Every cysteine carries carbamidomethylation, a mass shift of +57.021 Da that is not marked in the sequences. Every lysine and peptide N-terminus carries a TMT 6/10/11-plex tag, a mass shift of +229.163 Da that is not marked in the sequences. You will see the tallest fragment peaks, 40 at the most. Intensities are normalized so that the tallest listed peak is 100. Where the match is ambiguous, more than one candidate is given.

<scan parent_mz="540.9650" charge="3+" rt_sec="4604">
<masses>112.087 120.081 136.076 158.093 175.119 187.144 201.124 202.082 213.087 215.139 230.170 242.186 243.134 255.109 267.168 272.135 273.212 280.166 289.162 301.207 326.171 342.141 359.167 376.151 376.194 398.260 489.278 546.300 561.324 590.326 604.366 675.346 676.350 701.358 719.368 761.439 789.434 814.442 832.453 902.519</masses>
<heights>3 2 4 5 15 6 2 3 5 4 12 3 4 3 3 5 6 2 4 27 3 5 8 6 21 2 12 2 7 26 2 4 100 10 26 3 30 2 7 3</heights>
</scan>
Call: APYDLLETISNR
Certainty: almost certain
Chemical formula: C69[13C]4H118N17[15N]O23
Matched intensity: 92%
Cleavages seen: 11 of 11
Observed mass: 1619.873 Da
Order not shown by the fragments: none
Fragment matches: 175.119 y1 | 289.162 y2 | 376.194 y3 | 489.278 y4 | 590.326 y5 | 719.368 y6 | 832.453 y7 | 301.207 b1 | 398.260 b2 | 561.324 b3 | 676.350 b4 | 789.434 b5 | 902.519 b6 | 158.093 y1-17 | 272.135 y2-17 | 359.167 y3-17 | 701.358 y6-18 | 814.442 y7-18 | 273.212 a1 | 761.439 a5 | 187.144 int TI-28 | 201.124 int IS | 202.082 int SN | 215.139 int TI | 243.134 int LE | 376.151 int PYD | 112.087 imm. R-17 | 136.076 imm. Y | 230.170 cleaved tag

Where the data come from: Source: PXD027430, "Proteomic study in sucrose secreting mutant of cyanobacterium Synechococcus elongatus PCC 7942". Taxon: Synechococcus elongatus PCC 7942 = FACHB-805. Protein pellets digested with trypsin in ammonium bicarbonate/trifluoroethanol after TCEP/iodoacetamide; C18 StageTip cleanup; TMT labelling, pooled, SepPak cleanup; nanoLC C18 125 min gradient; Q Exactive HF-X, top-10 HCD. Conditions of this sample: strain: PCC 7942. The protease used was trypsin.